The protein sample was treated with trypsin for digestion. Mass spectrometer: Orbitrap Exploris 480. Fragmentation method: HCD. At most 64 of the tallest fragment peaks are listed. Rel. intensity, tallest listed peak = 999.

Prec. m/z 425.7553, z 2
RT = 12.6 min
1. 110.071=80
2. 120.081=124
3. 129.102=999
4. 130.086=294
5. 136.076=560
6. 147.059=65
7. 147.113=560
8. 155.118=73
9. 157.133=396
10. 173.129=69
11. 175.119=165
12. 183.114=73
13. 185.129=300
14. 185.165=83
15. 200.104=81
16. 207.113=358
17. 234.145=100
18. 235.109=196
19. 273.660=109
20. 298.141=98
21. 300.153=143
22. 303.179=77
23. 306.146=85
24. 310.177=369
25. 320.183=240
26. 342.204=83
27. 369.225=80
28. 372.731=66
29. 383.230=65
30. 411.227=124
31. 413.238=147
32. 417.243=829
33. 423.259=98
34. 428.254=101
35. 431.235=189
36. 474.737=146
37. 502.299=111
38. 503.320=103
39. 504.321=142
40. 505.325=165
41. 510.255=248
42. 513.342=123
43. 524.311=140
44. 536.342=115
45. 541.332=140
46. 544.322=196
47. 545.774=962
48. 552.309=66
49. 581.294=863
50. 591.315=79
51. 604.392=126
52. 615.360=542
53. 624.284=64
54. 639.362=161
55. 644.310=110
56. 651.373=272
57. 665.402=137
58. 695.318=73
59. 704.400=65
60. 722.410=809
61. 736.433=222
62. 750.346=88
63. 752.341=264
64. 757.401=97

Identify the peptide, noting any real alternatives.
KADILYK (prob. 0.99)

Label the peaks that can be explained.
  129.10 y1-H2O
  130.09 y1-NH3
  136.08 imm. Y
  147.11 y1
  183.11 b2-NH3
  298.14 b3-NH3
  310.18 y2
  342.20 DIL internal
  411.23 b4-NH3
  413.24 ADIL internal
  417.24 precursor-NH3(2+)
  423.26 y3
  428.25 b4
  513.34 a5
  524.31 b5-NH3
  536.34 y4
  541.33 b5
  651.37 y5
  704.40 b6
  722.41 y6
Likely co-fragmented peptide: AYAIQAGR, charge 2, m/z 425.23; its peaks: y1 175.12, b2 235.11, y3 303.18, b3 306.15, y4 431.24, y5 544.32, y6 615.36